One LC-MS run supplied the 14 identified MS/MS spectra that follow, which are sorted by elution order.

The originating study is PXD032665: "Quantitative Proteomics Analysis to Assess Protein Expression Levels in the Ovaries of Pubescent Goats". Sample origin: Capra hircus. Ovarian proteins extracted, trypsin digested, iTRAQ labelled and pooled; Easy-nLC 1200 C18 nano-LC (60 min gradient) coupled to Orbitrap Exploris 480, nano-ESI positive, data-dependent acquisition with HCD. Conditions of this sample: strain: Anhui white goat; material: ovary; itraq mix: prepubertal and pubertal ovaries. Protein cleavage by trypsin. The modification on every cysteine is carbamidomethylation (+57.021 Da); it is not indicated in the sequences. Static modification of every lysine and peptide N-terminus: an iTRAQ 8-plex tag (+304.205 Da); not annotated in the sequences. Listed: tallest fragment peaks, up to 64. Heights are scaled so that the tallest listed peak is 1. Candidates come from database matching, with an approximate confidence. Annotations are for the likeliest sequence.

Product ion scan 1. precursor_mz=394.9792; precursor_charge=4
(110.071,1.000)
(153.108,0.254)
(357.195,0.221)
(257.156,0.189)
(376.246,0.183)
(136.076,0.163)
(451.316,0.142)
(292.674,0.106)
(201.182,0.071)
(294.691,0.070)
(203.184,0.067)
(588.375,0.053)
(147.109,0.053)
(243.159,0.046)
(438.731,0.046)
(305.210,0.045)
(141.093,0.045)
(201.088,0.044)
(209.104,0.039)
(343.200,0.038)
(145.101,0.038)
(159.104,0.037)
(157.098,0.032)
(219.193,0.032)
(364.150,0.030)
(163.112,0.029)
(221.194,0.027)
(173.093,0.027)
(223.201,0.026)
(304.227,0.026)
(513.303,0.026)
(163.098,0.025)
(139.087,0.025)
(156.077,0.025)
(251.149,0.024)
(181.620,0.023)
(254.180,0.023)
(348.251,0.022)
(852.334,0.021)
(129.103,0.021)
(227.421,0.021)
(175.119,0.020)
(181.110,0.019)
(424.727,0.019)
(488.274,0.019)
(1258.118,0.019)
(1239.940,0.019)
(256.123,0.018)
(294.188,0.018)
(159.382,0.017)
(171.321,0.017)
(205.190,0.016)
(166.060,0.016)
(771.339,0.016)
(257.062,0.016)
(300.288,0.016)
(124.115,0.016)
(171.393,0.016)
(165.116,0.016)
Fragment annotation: 110.07: immonium H; 136.08: immonium Y; 209.10: internal-HA; 251.15: internal-LH; 257.16: b2 2+; 292.67: b3 2+; 294.69: y2 2+; 305.21: cleaved tag; 348.25: a1; 357.20: b4 2+; 364.15: internal-AEY; 376.25: b1; 438.73: b5 2+; 451.32: y1; 488.27: y5-H2O 2+; 513.30: b2; 588.38: y2
Best candidate: AHAEYLHK, near certain
Formula: C58[13C]14H113N19[15N]2O18
Calculated mass: 1575.8983 Da
Matched intensity: 63%
Organism: Capra hircus
Observed mass: 1575.888 Da
Residues the ladder does not order: none

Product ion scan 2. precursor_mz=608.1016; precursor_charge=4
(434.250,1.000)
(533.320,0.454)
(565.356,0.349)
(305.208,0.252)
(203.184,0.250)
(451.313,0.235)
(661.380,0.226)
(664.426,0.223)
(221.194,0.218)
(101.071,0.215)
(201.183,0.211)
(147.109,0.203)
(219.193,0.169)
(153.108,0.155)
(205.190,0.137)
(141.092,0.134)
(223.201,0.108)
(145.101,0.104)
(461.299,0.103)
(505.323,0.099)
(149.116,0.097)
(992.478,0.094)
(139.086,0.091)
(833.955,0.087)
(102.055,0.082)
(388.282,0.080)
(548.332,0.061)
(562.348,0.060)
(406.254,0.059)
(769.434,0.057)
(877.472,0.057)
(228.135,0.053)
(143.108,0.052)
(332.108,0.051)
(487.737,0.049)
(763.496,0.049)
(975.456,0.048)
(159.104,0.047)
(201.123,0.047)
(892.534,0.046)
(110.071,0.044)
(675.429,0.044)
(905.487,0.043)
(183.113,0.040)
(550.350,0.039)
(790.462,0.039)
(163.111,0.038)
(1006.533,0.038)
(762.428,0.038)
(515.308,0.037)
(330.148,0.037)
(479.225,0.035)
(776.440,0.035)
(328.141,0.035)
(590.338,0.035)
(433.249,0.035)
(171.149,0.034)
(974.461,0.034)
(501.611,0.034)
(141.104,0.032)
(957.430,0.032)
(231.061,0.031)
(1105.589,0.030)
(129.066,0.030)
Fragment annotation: 101.07: immonium Q; 102.06: immonium E; 228.14: internal-VQ; 231.06: internal-DD; 332.11: internal-TDD; 406.25: a1; 434.25: b1; 451.31: y1; 505.32: a2; 515.31: b2-H2O; 533.32: b2; 548.33: y2-NH3; 562.35: internal-KE; 565.36: y2; 590.34: y10 3+; 661.38: b3; 664.43: y3; 675.43: internal-LKE; 762.43: b4; 763.50: y4; 769.43: b8 2+; 776.44: internal-DDLK; 790.46: internal-DLKE; 833.96: b9 2+; 892.53: y5; 974.46: b6-H2O; 975.46: b6-NH3; 992.48: b6
Best candidate: EVQTDDLKEVVNK, near certain
Formula: C85[13C]21H181N26[15N]3O34
Calculated mass: 2428.3941 Da
Matched intensity: 55%
Organism: Capra hircus
Observed mass: 2428.377 Da
Residues the ladder does not order: L7-K8

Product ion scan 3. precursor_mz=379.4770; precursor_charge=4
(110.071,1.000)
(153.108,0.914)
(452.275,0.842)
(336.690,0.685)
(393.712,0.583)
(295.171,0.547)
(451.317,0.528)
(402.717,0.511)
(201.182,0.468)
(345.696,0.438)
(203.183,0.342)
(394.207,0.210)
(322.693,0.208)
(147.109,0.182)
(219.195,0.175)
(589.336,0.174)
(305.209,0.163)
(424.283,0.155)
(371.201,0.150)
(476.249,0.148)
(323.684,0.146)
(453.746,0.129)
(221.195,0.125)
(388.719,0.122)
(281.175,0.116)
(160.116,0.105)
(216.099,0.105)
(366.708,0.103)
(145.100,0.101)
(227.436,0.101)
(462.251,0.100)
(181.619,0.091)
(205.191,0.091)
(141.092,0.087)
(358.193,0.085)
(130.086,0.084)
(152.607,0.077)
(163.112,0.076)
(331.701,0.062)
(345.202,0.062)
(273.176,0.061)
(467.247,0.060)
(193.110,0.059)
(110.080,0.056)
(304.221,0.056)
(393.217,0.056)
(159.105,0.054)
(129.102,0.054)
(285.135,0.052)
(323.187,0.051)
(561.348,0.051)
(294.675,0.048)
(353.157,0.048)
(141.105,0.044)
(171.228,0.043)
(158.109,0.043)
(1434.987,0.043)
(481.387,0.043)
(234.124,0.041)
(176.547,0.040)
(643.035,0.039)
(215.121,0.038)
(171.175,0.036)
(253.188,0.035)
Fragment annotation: 110.07: immonium H; 295.17: b2 2+; 305.21: cleaved tag; 336.69: b3-H2O 2+; 345.70: b3 2+; 353.16: internal-HTN; 393.71: b4-H2O 2+; 394.21: b4-NH3 2+; 402.72: b4 2+; 424.28: a1; 451.32: y1; 452.28: b1; 467.25: b5-H2O 2+; 476.25: b5 2+; 561.35: a2; 589.34: b2
Best candidate: FHTNFLK, near certain
Formula: C58[13C]14H111N17[15N]2O16
Calculated mass: 1513.8867 Da
Matched intensity: 53%
Observed mass: 1513.879 Da
Residues the ladder does not order: none

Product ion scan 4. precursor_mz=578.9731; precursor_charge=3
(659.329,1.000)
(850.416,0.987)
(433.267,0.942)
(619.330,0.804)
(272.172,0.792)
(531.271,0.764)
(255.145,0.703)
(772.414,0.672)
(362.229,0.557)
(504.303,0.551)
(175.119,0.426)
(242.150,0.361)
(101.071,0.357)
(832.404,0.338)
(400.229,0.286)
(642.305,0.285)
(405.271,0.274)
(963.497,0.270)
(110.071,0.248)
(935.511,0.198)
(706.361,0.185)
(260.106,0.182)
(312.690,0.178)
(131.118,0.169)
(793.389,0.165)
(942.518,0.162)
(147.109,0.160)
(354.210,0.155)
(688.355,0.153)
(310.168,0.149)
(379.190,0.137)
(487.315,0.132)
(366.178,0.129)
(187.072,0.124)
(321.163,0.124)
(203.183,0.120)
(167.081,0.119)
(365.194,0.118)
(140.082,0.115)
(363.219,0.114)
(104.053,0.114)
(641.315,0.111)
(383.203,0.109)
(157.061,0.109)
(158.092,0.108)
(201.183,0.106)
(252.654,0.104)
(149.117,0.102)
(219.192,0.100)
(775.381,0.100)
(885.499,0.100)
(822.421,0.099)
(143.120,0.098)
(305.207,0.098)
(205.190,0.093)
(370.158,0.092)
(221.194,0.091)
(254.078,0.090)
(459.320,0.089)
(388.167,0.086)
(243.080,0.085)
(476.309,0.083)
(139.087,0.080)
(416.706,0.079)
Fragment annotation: 101.07: immonium Q; 104.05: immonium M; 158.09: y1-NH3; 175.12: y1; 187.07: internal-AD; 242.15: internal-LQ; 255.15: y2-NH3; 260.11: internal-QM; 272.17: y2; 362.23: b1; 383.20: y3-NH3; 400.23: y3; 405.27: a2; 433.27: b2; 476.31: a3; 504.30: b3; 531.27: y4; 619.33: b4; 642.31: y5-NH3; 659.33: y5; 688.36: b5-H2O; 706.36: b5; 772.41: y6; 775.38: b6-H2O; 793.39: b6; 822.42: a7; 832.40: b7-H2O; 850.42: b7; 885.50: y7; 935.51: a8; 942.52: y8; 963.50: b8
Best candidate: GAADSSGLLQMQPR, near certain
Formula: C65[13C]7H123N22[15N]O24S
Calculated mass: 1733.9037 Da
Matched intensity: 76%
Observed mass: 1733.897 Da
Residues the ladder does not order: none

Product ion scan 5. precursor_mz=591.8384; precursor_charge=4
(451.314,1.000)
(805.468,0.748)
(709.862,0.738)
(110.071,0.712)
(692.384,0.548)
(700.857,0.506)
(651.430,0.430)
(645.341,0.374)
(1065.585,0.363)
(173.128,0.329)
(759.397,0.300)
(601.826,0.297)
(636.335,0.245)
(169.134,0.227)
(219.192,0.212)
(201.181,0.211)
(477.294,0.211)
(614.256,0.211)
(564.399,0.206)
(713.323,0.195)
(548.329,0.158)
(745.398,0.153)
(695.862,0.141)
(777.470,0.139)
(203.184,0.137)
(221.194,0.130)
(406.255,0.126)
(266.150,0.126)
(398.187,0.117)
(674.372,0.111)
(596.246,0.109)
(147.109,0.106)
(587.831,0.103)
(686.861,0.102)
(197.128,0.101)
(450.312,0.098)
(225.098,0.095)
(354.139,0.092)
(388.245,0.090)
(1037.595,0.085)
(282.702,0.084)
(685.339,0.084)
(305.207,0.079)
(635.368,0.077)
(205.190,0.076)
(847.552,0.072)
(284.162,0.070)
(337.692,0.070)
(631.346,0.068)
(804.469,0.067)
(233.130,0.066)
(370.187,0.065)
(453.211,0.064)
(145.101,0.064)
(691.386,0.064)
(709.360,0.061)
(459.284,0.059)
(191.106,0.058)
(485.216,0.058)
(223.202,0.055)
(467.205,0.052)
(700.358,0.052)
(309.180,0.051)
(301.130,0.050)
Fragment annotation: 110.07: immonium H; 169.13: internal-VP-CO; 197.13: internal-VP; 225.10: internal-HS; 266.15: internal-PVS-H2O; 282.70: y2 2+; 284.16: internal-PVS; 301.13: internal-YH; 354.14: internal-HSE; 406.26: b1; 451.31: y1; 459.28: b2-H2O; 477.29: b2; 548.33: b3; 564.40: y2; 601.83: b9 2+; 614.26: internal-PYHSE; 635.37: b4; 636.34: b10-H2O 2+; 645.34: b10 2+; 651.43: y3; 674.37: b5-H2O; 692.38: b5; 700.86: b11-H2O 2+; 709.86: b11 2+; 713.32: internal-PYHSEV; 759.40: b12 2+; 777.47: a6; 805.47: b6; 847.55: y5; 1037.60: a8; 1065.59: b8
Best candidate: TAASGIPYHSEVPVSLK, near certain
Formula: C93[13C]14H174N26[15N]2O31
Calculated mass: 2363.3310 Da
Matched intensity: 73%
Organism: Capra hircus
Observed mass: 2363.324 Da
Residues the ladder does not order: P7-Y8, P13-V14

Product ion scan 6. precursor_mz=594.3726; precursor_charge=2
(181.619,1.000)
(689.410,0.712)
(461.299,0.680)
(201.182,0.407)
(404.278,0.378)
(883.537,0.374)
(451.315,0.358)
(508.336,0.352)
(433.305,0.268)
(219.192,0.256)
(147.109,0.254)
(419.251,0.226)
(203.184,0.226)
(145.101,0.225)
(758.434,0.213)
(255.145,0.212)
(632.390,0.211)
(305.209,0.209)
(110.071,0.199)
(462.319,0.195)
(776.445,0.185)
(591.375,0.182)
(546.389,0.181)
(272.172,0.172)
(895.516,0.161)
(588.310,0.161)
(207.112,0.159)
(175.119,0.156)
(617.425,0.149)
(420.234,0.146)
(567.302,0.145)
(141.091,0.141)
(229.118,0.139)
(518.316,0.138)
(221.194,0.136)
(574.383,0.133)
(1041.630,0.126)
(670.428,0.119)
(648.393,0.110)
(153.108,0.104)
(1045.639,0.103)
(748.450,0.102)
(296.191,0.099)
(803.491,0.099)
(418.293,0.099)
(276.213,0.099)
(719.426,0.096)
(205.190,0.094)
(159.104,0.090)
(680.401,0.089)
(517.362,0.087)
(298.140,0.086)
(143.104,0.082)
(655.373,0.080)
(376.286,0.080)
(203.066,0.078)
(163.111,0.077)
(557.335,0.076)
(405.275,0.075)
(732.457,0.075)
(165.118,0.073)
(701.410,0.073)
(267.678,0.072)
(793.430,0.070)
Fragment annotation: 175.12: y1; 255.15: y2-NH3; 272.17: y2; 419.25: b1; 518.32: b2; 557.34: y5; 670.43: y6; 732.46: b4; 803.49: b5
Best candidate: NVLTAIPR, very likely
Formula: C46[13C]7H94N15[15N]O14
Calculated mass: 1186.7341 Da
Matched intensity: 11%
Observed mass: 1186.731 Da
Residues the ladder does not order: none

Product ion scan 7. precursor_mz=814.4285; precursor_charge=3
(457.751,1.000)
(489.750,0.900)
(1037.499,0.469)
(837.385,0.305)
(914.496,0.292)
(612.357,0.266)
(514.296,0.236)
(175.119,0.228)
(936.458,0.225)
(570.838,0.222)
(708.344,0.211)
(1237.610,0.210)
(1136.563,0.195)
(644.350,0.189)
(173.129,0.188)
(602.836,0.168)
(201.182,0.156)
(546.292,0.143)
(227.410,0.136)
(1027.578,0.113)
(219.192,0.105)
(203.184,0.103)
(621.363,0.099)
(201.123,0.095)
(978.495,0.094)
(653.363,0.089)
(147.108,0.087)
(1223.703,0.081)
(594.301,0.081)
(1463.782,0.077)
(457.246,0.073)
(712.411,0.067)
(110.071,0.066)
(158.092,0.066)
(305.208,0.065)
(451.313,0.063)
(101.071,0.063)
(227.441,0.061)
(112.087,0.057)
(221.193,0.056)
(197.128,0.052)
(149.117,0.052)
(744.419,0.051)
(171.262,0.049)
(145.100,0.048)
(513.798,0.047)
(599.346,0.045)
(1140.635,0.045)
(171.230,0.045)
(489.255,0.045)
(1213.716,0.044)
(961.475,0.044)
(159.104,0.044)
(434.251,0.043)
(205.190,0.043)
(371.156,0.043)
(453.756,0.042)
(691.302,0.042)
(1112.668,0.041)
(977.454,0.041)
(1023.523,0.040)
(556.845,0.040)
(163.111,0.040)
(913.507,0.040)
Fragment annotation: 101.07: immonium Q; 112.09: immonium R-NH3; 158.09: y1-NH3; 173.13: internal-TV-CO; 175.12: y1; 201.12: internal-TV; 371.16: internal-PASD; 489.26: y4-H2O; 489.75: b6 2+; 546.29: b7 2+; 594.30: y5; 602.84: b8 2+; 644.35: b9-H2O 2+; 653.36: b9 2+; 708.34: y6; 744.42: b11-H2O 2+; 837.39: y7; 914.50: b6-CH4SO; 936.46: y8; 961.48: b6-NH3; 978.50: b6; 1023.52: b16-NH3 2+; 1027.58: b7-CH4SO; 1037.50: y9; 1136.56: y10; 1237.61: y11; 1463.78: y13
Best candidate: M(ox)RPASDILTVTVENSQGFR, near certain
Formula: C97[13C]7H173N30[15N]O34S
Calculated mass: 2440.2687 Da
Matched intensity: 55%
Organism: Capra hircus
Observed mass: 2440.264 Da
Residues the ladder does not order: M1-D6, S15-F18

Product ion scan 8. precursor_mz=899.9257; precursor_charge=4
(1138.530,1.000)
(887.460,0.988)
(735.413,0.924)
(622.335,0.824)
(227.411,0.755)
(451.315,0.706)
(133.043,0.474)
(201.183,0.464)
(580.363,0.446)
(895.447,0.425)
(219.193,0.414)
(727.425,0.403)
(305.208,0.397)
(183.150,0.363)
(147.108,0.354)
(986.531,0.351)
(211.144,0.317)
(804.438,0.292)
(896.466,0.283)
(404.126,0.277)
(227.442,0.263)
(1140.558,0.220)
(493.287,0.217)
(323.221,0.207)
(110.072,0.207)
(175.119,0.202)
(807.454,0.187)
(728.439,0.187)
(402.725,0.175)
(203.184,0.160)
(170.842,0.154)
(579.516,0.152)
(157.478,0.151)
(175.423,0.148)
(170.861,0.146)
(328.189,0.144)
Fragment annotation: 133.04: immonium C(cam); 183.15: internal-PL-CO; 211.14: internal-PL; 451.32: y1; 493.29: b2; 580.36: y2; 622.34: b3; 727.43: y3; 735.41: b4; 887.46: y4; 895.45: b5; 986.53: y5; 1138.53: b8
Best candidate: STELCAGDLAGGTDSCQGDSGGPLVCFEK, very likely
Formula: C134[13C]14H238N40[15N]2O55S3
Calculated mass: 3595.6690 Da
Matched intensity: 56%
Organism: Capra hircus
Observed mass: 3595.674 Da
Residues the ladder does not order: S1-T2, A6-D8, L9-L24

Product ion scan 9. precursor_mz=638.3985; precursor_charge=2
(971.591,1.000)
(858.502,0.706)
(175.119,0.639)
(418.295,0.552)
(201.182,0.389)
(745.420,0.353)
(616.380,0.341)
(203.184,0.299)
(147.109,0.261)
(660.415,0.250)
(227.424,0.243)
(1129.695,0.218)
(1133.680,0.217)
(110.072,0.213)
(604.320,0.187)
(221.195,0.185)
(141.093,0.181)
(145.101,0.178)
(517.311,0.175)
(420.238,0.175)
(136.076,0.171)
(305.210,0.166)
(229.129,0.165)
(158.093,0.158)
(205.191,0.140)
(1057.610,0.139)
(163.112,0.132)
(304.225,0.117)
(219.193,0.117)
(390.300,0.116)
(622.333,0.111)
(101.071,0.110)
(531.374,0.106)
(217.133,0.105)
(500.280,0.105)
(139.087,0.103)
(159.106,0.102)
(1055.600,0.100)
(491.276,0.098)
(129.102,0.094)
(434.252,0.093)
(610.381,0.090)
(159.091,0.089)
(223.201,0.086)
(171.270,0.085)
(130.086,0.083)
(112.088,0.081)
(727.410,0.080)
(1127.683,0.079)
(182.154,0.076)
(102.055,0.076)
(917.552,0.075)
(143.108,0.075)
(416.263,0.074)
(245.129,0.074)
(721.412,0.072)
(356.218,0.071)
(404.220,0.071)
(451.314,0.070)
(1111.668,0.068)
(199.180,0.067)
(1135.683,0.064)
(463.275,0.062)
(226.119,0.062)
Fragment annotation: 102.06: immonium E; 112.09: immonium R-NH3; 158.09: y1-NH3; 175.12: y1; 229.13: y2-NH3; 305.21: cleaved tag; 390.30: a1; 416.26: y4; 418.30: b1; 500.28: y5-NH3; 517.31: y5; 531.37: b2; 616.38: y6; 660.42: b3; 727.41: y7-H2O; 745.42: y7; 858.50: y8; 917.55: b6
Best candidate: LIEVTGLAR, near certain
Formula: C50[13C]7H102N15[15N]O16
Calculated mass: 1274.7865 Da
Matched intensity: 38%
Observed mass: 1274.782 Da
Residues the ladder does not order: L7-A8

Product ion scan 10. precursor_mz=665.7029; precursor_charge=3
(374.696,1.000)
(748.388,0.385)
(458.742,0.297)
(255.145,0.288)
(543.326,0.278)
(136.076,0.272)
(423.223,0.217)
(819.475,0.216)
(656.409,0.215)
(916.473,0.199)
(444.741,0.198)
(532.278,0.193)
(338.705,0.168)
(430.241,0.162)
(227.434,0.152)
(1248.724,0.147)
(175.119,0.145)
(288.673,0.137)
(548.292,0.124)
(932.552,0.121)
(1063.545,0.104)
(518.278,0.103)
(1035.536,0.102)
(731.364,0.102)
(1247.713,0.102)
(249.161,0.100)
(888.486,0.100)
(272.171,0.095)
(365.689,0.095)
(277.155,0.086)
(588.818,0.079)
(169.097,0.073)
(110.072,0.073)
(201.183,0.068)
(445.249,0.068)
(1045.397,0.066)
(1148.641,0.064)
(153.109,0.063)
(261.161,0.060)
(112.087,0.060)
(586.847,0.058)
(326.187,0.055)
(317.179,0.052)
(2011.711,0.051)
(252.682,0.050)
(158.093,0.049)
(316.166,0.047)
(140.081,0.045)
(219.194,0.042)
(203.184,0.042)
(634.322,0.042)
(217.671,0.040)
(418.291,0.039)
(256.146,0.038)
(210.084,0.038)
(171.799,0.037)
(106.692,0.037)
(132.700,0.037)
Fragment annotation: 112.09: immonium R-NH3; 136.08: immonium Y; 158.09: y1-NH3; 169.10: internal-PA; 175.12: y1; 249.16: internal-LY-CO; 255.15: y2-NH3; 261.16: internal-FL; 272.17: y2; 277.16: internal-LY; 288.67: b2 2+; 316.17: internal-PAF; 317.18: b3 2+; 365.69: b4-H2O 2+; 374.70: b4 2+; 423.22: b5 2+; 430.24: y4; 458.74: b6 2+; 532.28: b7 2+; 543.33: y5; 588.82: b8 2+; 656.41: y6; 731.36: b4-NH3; 748.39: b4; 819.48: y7; 888.49: a6; 916.47: b6; 932.55: y8; 1063.55: b7; 1247.71: y11; 1248.72: y11 13C
Best candidate: RDGDPAFLYLLSAPR, near certain
Formula: C84[13C]7H143N24[15N]O25
Calculated mass: 1994.0892 Da
Matched intensity: 74%
Organism: Capra hircus
Observed mass: 1994.087 Da
Residues the ladder does not order: R1-D2, S12-A13

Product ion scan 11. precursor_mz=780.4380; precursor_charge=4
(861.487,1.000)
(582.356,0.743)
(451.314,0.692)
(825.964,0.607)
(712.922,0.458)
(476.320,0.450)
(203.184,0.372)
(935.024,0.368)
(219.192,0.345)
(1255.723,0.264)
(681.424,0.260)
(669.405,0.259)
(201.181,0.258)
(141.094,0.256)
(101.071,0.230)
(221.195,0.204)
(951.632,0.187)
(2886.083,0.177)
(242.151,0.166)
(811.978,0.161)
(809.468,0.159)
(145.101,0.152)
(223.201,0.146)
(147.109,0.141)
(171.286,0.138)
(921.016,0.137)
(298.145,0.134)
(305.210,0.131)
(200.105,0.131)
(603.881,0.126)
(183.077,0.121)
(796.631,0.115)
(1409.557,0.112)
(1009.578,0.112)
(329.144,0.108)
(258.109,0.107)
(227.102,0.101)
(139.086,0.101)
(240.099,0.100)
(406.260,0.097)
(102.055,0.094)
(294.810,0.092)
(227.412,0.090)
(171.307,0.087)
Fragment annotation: 101.07: immonium Q; 102.06: immonium E; 227.10: internal-PE; 240.10: internal-QE-H2O; 242.15: internal-LQ; 258.11: internal-QE; 305.21: cleaved tag; 329.14: internal-QEA; 406.26: b1; 451.31: y1; 476.32: b3 2+; 582.36: y2; 603.88: b6 2+; 669.41: b7 2+; 681.42: y3; 712.92: b8 2+; 825.96: b10 2+; 861.49: b11 2+; 935.02: b12 2+; 951.63: b3; 1009.58: y6
Best candidate: TLKPGTMSPEAFLQEAQVMK, near certain
Formula: C118[13C]21H232N33[15N]3O39S2
Calculated mass: 3117.7334 Da
Matched intensity: 62%
Observed mass: 3117.723 Da
Residues the ladder does not order: L2-K3, P4-T6, P9-E10, L13-Q14, E15-Q17

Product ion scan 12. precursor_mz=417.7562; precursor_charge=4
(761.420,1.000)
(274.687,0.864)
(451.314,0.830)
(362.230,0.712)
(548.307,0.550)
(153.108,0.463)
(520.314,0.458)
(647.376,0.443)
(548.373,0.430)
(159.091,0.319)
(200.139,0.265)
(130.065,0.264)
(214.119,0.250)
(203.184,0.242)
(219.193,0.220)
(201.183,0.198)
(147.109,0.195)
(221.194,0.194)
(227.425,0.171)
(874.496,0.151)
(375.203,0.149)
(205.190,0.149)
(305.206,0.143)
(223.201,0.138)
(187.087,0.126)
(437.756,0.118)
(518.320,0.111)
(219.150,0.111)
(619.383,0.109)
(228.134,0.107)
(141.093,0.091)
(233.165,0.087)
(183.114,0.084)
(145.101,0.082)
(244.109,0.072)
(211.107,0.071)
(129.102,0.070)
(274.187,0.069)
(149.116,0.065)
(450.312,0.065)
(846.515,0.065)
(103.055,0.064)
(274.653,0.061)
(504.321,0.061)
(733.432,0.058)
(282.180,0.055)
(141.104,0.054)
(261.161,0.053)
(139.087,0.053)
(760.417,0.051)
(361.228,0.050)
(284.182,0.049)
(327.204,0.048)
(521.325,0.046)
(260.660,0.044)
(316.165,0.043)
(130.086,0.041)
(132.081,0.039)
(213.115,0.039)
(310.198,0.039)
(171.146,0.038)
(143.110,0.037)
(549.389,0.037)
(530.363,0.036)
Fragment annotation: 159.09: immonium W; 200.14: internal-NL-CO; 228.13: internal-NL; 274.69: y2 2+; 362.23: b1; 451.31: y1; 520.31: a2; 548.31: b2; 548.37: y2; 619.38: a3; 647.38: b3; 761.42: b4; 874.50: b5
Best candidate: GWVNLFVPK, near certain
Formula: C67[13C]14H126N18[15N]2O17
Calculated mass: 1667.0020 Da
Matched intensity: 55%
Organism: Capra hircus
Observed mass: 1666.996 Da
Residues the ladder does not order: F6-V7

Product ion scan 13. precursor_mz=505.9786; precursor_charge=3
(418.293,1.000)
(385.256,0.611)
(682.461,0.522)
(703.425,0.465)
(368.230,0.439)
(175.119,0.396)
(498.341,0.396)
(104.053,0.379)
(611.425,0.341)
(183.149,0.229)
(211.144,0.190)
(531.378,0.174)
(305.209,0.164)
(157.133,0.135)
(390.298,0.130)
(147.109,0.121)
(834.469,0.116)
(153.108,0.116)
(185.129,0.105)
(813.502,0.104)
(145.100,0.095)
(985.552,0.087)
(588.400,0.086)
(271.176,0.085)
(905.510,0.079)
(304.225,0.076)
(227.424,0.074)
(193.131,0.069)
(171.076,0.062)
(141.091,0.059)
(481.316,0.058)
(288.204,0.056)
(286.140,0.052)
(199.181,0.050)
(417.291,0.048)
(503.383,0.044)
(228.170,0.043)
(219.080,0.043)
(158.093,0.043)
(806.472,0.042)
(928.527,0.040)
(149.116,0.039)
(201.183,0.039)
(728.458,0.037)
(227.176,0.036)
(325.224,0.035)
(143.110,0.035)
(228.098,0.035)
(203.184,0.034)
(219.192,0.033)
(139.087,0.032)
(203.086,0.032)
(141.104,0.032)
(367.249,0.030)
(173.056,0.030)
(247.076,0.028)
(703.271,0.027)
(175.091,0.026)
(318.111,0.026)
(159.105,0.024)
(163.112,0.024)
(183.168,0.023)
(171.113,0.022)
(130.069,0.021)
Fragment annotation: 104.05: immonium M; 157.13: internal-AL-CO; 158.09: y1-NH3; 171.11: internal-IG; 173.06: internal-GD; 175.09: internal-MA-CO; 175.12: y1; 183.15: internal-LP-CO; 185.13: internal-AL; 193.13: y3 2+; 199.18: internal-LL-CO; 203.09: internal-MA; 211.14: internal-LP; 219.08: internal-DM-CO; 227.18: internal-LL; 247.08: internal-DM; 271.18: y2-NH3; 286.14: internal-IGD; 288.20: y2; 318.11: internal-DMA; 368.23: y3-NH3; 385.26: y3; 390.30: a1; 418.29: b1; 481.32: y4-NH3; 498.34: y4; 503.38: a2; 531.38: b2; 588.40: b3; 611.43: y5; 682.46: y6; 703.43: b4; 806.47: a5; 813.50: y7; 834.47: b5; 905.51: b6; 928.53: y8; 985.55: y9
Best candidate: LIGDMALLPIR, near certain
Formula: C62[13C]7H122N17[15N]O17S
Calculated mass: 1514.9161 Da
Matched intensity: 83%
Organism: Capra hircus
Observed mass: 1514.914 Da
Residues the ladder does not order: none

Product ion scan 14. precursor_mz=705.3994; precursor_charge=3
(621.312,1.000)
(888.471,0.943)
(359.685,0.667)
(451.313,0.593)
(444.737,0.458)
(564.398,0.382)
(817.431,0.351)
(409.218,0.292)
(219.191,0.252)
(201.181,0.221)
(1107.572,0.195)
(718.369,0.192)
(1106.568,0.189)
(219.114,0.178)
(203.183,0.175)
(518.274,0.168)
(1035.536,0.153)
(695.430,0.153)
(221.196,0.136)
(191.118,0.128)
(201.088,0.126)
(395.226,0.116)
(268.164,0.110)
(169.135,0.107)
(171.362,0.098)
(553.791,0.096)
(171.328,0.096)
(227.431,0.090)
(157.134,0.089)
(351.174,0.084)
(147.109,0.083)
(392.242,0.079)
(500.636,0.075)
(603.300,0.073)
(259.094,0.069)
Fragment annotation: 201.09: internal-AE; 268.16: internal-PVA; 392.24: b1; 451.31: y1; 564.40: y2; 603.30: b3-H2O; 621.31: b3; 695.43: y3; 718.37: b4; 817.43: b5; 888.47: b6; 1035.54: b7; 1106.57: b8; 1107.57: b8 13C
Best candidate: SNDPVAFALAEMLK, near certain
Formula: C81[13C]14H156N22[15N]2O27S
Calculated mass: 2113.1703 Da
Matched intensity: 55%
Observed mass: 2113.176 Da
Residues the ladder does not order: N2-D3, L9-E11